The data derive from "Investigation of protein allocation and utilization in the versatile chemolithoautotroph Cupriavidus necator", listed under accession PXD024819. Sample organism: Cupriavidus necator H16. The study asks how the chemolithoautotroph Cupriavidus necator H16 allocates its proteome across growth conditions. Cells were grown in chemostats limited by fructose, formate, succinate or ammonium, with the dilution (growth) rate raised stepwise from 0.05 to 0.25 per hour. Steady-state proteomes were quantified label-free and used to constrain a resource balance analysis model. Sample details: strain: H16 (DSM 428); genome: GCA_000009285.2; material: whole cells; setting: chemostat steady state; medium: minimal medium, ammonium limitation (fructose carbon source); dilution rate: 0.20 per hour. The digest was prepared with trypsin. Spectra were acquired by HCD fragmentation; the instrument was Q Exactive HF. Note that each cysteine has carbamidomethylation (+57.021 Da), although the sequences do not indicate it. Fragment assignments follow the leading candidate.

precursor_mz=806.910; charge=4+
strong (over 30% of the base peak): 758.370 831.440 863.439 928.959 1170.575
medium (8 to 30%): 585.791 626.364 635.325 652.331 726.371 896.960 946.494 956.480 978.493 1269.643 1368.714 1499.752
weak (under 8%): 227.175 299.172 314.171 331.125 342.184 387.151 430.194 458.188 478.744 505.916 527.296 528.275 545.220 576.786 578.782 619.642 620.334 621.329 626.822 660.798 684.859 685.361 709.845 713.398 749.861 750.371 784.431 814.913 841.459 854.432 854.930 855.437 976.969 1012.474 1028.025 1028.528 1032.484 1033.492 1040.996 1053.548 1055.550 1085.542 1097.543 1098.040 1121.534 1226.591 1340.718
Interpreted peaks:
| m/z | ion |
|---|---|
| 652.331 | y12++ |
| 709.845 | y13++ |
| 758.370 | y14++ |
| 505.916 | y14+++ |
| 814.913 | y15++ |
| 863.439 | y16++ |
| 928.959 | y17++ |
| 619.642 | y17+++ |
| 978.493 | y18++ |
| 1028.025 | y19++ |
| 1085.542 | y20++ |
| 527.296 | b4+ |
| 626.364 | b5+ |
| 713.398 | b6+ |
| 784.431 | b7+ |
| 841.459 | b8+ |
| 956.480 | b9+ |
| 478.744 | b9++ |
| 1055.550 | b10+ |
| 528.275 | b10++ |
| 1170.575 | b11+ |
| 585.791 | b11++ |
| 1269.643 | b12+ |
| 635.325 | b12++ |
| 1368.714 | b13+ |
| 684.859 | b13++ |
| 1499.752 | b14+ |
| 620.334 | y12-CH4SO++ |
| 726.371 | y14-CH4SO++ |
| 749.861 | y14-NH3++ |
| 831.440 | y16-CH4SO++ |
| 854.432 | y16-H2O++ |
| 854.930 | y16-NH3++ |
| 896.960 | y17-CH4SO++ |
| 946.494 | y18-CH4SO++ |
| 1053.548 | y20-CH4SO++ |
| 576.786 | b11-H2O++ |
| 1340.718 | a13+ |
| 299.172 | internal QVA |
| 314.171 | internal VDV |
| 331.125 | internal SAGD |
| 342.184 | internal MPI |
| 387.151 | internal GDVD |
| 685.361 | b13++ isotope |
| 855.437 | y16-NH3++ isotope |
| 1028.528 | y19++ isotope |
Candidates, best first:
* IRQEVSAGDVDVVMPIPDSSRPAAM(ox)QVANR, probability 0.99
Modifications: oxidation on M25
Matched intensity: 90%
Source protein: Amidophosphoribosyltransferase (purF, Q0K8I2)
Neutral mass: 3223.611 Da
Order taken from the database: I1-E4, S19-R30